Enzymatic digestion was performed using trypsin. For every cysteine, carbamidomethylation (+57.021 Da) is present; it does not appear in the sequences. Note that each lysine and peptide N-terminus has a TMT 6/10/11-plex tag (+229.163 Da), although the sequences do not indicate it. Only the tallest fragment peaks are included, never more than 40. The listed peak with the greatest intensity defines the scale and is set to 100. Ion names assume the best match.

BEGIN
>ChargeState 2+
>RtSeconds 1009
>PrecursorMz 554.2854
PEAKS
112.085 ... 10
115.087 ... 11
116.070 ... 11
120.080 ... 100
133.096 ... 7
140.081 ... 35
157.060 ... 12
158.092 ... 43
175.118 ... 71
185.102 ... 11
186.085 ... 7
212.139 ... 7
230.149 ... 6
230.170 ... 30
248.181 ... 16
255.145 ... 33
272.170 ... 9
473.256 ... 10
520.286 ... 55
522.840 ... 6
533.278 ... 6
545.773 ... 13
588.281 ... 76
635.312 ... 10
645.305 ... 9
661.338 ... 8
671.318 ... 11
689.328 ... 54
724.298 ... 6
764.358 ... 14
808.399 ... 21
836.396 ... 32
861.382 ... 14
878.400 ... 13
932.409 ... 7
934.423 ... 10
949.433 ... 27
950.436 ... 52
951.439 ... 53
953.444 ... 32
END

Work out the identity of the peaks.
mz,ion
112.085,Imm-R-NH3
120.080,Imm-F
158.092,y1-NH3
175.118,y1
230.170,whole tag
255.145,y2-NH3
272.170,y2
473.256,b2
520.286,y4
545.773,p-NH3++
588.281,b3
635.312,y5
661.338,a4
671.318,b4-H2O
689.328,b4
764.358,y6
808.399,a5
836.396,b5

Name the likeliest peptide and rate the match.
NEDTFPR
Assignment confidence: 99%

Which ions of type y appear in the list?
y1, y2, y4, y5 and y6.

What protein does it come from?
assimilatory sulfite reductase (ferredoxin) (HaLaN_28948, A0A6A0AC33, Haematococcus lacustris), residues 329 to 335 (not unique: other genes encoding it, 1).

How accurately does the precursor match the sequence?
Calculated m/z 554.2852 implies an error of +0.3 ppm.

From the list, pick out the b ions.
b2, b3, b4 and b5.